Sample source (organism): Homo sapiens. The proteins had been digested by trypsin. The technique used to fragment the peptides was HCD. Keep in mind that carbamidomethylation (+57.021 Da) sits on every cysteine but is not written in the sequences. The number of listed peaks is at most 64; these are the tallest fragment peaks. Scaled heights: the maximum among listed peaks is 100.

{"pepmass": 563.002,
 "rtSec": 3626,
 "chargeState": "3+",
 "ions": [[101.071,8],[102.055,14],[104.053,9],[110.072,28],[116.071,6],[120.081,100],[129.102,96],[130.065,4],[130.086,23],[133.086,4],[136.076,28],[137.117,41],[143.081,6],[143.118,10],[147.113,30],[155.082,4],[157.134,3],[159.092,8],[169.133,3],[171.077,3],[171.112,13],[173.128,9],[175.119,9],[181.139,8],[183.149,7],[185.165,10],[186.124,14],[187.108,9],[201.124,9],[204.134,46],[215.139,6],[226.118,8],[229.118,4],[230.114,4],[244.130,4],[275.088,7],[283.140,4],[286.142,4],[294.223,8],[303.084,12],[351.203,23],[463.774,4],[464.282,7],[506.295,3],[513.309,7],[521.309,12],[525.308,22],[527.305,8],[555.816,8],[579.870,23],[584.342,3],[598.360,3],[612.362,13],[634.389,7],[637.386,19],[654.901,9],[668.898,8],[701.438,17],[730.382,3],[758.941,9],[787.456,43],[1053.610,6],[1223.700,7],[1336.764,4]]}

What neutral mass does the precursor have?
Subtract 1.00728 from the m/z and multiply the result by 3: 1685.984 Da.

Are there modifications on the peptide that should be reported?
No.

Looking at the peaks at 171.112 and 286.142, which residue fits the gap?
The gap is 115.030, which matches aspartate (D), residue mass 115.027.

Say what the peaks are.
120.081 -> imm. F | 129.102 -> y1-H2O | 130.086 -> y1-NH3 | 143.118 -> a2 | 147.113 -> y1 | 171.112 -> b2 | 186.124 -> y2-H2O | 187.108 -> y2-NH3 | 204.134 -> y2 | 244.130 -> int DK | 286.142 -> b3 | 351.203 -> y3 | 464.282 -> y4 | 521.309 -> y5 | 525.308 -> y15³⁺ | 527.305 -> b10²⁺ | 579.870 -> y11²⁺ | 612.362 -> b12²⁺ | 634.389 -> y6 | 637.386 -> y12²⁺ | 668.898 -> b13²⁺ | 701.438 -> y13²⁺ | 758.941 -> y14²⁺ | 787.456 -> y15²⁺ | 1053.610 -> b10 | 1223.700 -> b12

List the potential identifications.
IGDKDVGRIVIGLFGK - 99%